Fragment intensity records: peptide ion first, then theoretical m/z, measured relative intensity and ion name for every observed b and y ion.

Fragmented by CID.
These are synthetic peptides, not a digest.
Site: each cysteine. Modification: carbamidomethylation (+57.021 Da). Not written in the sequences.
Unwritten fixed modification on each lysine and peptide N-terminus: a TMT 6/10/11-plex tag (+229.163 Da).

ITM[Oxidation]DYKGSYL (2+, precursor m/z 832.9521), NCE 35
<pre>
1. [343.254, 180] (b1)
2. [444.302, 70] (b2)
3. [591.337, 20] (b3)
4. [613.846, 150] (b6 2+)
5. [642.357, 669] (b7 2+)
6. [685.873, 240] (b8 2+)
7. [706.364, 440] (b4)
8. [767.405, 529] (b9 2+)
9. [796.477, 80] (y5)
10. [869.428, 30] (b5)
11. [959.540, 999] (y6)
12. [1074.567, 80] (y7)
13. [1221.602, 40] (y8)
14. [1322.650, 140] (y9)
</pre>

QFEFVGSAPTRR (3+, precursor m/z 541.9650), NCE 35
<pre>
1. [166.114, 10] (y2 2+)
2. [175.119, 150] (y1)
3. [265.164, 160] (y4 2+)
4. [300.682, 90] (y5 2+)
5. [344.198, 60] (y6 2+)
6. [358.229, 140] (b1)
7. [372.709, 250] (y7 2+)
8. [422.243, 80] (y8 2+)
9. [432.268, 50] (y3)
10. [495.778, 849] (y9 2+)
11. [505.297, 120] (b2)
12. [529.320, 529] (y4)
13. [560.299, 40] (y10 2+)
14. [600.358, 60] (y5)
15. [633.833, 180] (y11 2+)
16. [634.340, 999] (b3)
17. [687.390, 80] (y6)
18. [725.388, 929] (b11 2+)
19. [744.411, 180] (y7)
20. [781.408, 839] (b4)
21. [843.480, 20] (y8)
22. [880.477, 160] (b5)
23. [937.498, 110] (b6)
24. [1024.530, 50] (b7)
25. [1095.567, 50] (b8)
26. [1293.668, 20] (b10)
</pre>

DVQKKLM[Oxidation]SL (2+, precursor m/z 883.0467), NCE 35
<pre>
1. [345.197, 162] (b1)
2. [444.266, 75] (b2)
3. [572.324, 87] (b3)
4. [597.388, 25] (y6 2+)
5. [643.924, 587] (b5 2+)
6. [661.418, 62] (y7 2+)
7. [700.466, 662] (b6 2+)
8. [710.952, 999] (y8 2+)
9. [773.983, 612] (b7 2+)
10. [817.499, 337] (b8 2+)
11. [836.511, 125] (y5)
12. [929.582, 150] (b4)
13. [1193.769, 50] (y6)
14. [1286.840, 25] (b5)
15. [1321.828, 62] (y7)
16. [1399.924, 25] (b6)
17. [1420.896, 87] (y8)
18. [1546.959, 175] (b7)
</pre>

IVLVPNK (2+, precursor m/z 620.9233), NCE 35
<pre>
1. [343.254, 220] (b1)
2. [376.276, 70] (y1)
3. [442.323, 220] (b2)
4. [490.319, 20] (y2)
5. [555.407, 430] (b3)
6. [587.371, 999] (y3)
7. [654.475, 659] (b4)
8. [686.440, 200] (y4)
9. [799.524, 180] (y5)
10. [865.571, 20] (b6)
11. [898.592, 260] (y6)
</pre>

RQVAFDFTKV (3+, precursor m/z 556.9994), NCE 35
<pre>
1. [257.669, 10] (b2 2+)
2. [307.203, 10] (b3 2+)
3. [342.721, 80] (b4 2+)
4. [386.271, 20] (b1)
5. [416.256, 70] (b5 2+)
6. [419.747, 10] (y5 2+)
7. [473.769, 999] (b6 2+)
8. [475.344, 150] (y2)
9. [514.330, 30] (b2)
10. [528.800, 40] (y7 2+)
11. [547.303, 190] (b7 2+)
12. [576.392, 150] (y3)
13. [597.827, 80] (b8 2+)
14. [684.435, 30] (b4)
15. [723.460, 480] (y4)
16. [831.504, 10] (b5)
17. [838.487, 50] (y5)
18. [946.531, 40] (b6)
19. [985.556, 20] (y6)
</pre>

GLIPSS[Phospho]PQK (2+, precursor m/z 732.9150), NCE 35
<pre>
1. [287.192, 40] (b1)
2. [376.276, 180] (y1)
3. [400.276, 230] (b2)
4. [504.334, 20] (y2)
5. [513.360, 679] (b3)
6. [601.387, 999] (y3)
7. [610.413, 20] (b4)
8. [697.445, 30] (b5)
9. [768.385, 40] (y4)
10. [855.417, 80] (y5)
11. [864.443, 10] (b6)
12. [952.470, 310] (y6)
13. [1065.554, 20] (y7)
14. [1089.554, 30] (b8)
</pre>

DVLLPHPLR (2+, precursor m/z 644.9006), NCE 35
<pre>
1. [288.203, 40] (y2)
2. [345.197, 450] (b1)
3. [366.729, 40] (y6 2+)
4. [385.256, 180] (y3)
5. [423.271, 30] (y7 2+)
6. [444.266, 450] (b2)
7. [452.776, 190] (b6 2+)
8. [501.303, 80] (b7 2+)
9. [522.315, 70] (y4)
10. [557.350, 999] (b3)
11. [619.367, 759] (y5)
12. [670.434, 899] (b4)
13. [732.452, 500] (y6)
14. [767.486, 80] (b5)
15. [845.536, 370] (y7)
16. [904.545, 340] (b6)
17. [944.604, 420] (y8)
18. [1001.598, 30] (b7)
19. [1114.682, 240] (b8)
</pre>

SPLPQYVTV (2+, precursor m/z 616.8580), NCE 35
<pre>
1. [219.134, 411] (y2)
2. [317.202, 118] (b1)
3. [318.202, 176] (y3)
4. [414.255, 59] (b2)
5. [481.266, 118] (y4)
6. [527.339, 587] (b3)
7. [706.377, 411] (y6)
8. [752.450, 235] (b5)
9. [915.514, 529] (b6)
10. [916.514, 470] (y8)
11. [1014.582, 999] (b7)
</pre>

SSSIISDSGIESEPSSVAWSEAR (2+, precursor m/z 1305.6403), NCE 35
<pre>
1. [404.234, 30] (b2)
2. [462.231, 30] (y4)
3. [491.266, 170] (b3)
4. [604.350, 260] (b4)
5. [648.310, 60] (y5)
6. [717.434, 280] (b5)
7. [719.347, 130] (y6)
8. [804.466, 100] (b6)
9. [818.416, 40] (y7)
10. [905.448, 60] (y8)
11. [919.493, 819] (b7)
12. [992.480, 40] (y9)
13. [1006.525, 110] (b8)
14. [1060.511, 10] (y20 2+)
15. [1063.547, 180] (b9)
16. [1089.532, 999] (y10)
17. [1176.631, 210] (b10)
18. [1218.575, 100] (y11)
19. [1305.607, 60] (y12)
20. [1392.706, 90] (b12)
21. [1434.650, 200] (y13)
22. [1521.748, 360] (b13)
23. [1547.734, 50] (y14)
24. [1604.755, 140] (y15)
25. [1691.787, 739] (y16)
26. [1705.833, 20] (b15)
27. [1792.865, 20] (b16)
28. [1806.814, 80] (y17)
29. [1891.933, 50] (b17)
30. [1893.846, 240] (y18)
31. [1962.970, 40] (b18)
</pre>

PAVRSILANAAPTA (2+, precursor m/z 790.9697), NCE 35
<pre>
1. [288.155, 130] (y3)
2. [359.193, 50] (y4)
3. [398.260, 10] (b2)
4. [430.230, 20] (y5)
5. [483.819, 20] (b7 2+)
6. [497.328, 20] (b3)
7. [519.337, 20] (b8 2+)
8. [544.273, 10] (y6)
9. [576.359, 200] (b9 2+)
10. [592.343, 20] (y12 2+)
11. [611.877, 430] (b10 2+)
12. [615.310, 20] (y7)
13. [647.396, 999] (b11 2+)
14. [653.430, 40] (b4)
15. [695.922, 140] (b12 2+)
16. [728.394, 30] (y8)
17. [740.462, 70] (b5)
18. [746.446, 420] (b13 2+)
19. [853.546, 30] (b6)
20. [966.630, 60] (b7)
21. [1037.667, 60] (b8)
22. [1084.611, 20] (y11)
23. [1151.710, 40] (b9)
24. [1183.679, 10] (y12)
25. [1222.747, 90] (b10)
26. [1293.784, 549] (b11)
</pre>